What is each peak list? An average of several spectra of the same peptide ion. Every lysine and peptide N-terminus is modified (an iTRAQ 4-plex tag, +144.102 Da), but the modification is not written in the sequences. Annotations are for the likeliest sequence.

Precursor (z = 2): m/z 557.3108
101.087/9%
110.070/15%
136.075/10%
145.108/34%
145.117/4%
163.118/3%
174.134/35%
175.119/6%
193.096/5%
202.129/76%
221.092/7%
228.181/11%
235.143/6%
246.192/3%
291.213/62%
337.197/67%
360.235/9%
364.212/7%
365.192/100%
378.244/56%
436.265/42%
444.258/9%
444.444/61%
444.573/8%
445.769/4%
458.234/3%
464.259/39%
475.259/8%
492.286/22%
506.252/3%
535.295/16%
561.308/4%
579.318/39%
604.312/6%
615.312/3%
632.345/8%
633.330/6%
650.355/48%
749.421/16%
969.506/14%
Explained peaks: y1 +K at 291.213, y2 +S at 378.244, y3 +N at 492.286, y4 +S at 579.318, y5 +A at 650.355, y6 +V at 749.421, b1 +G at 202.129, b2 +Y at 365.192, b3 +V at 464.259, b4 +A at 535.295, y2-H2O at 360.235, y3-NH3 at 475.259, y4-H2O at 561.308, y5-H2O at 632.345, y5-NH3 at 633.330, b5-H2O at 604.312, a1 at 174.134, a2 at 337.197, a3 at 436.265, Y immonium at 136.075, whole tag at 145.108
Best candidate: GYVASNSK, probability 99%
PTMs: only the fixed ones
Bonds covered: 7 of 7

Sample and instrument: Biological source: Arabidopsis thaliana. The experiment used HCD for fragmentation.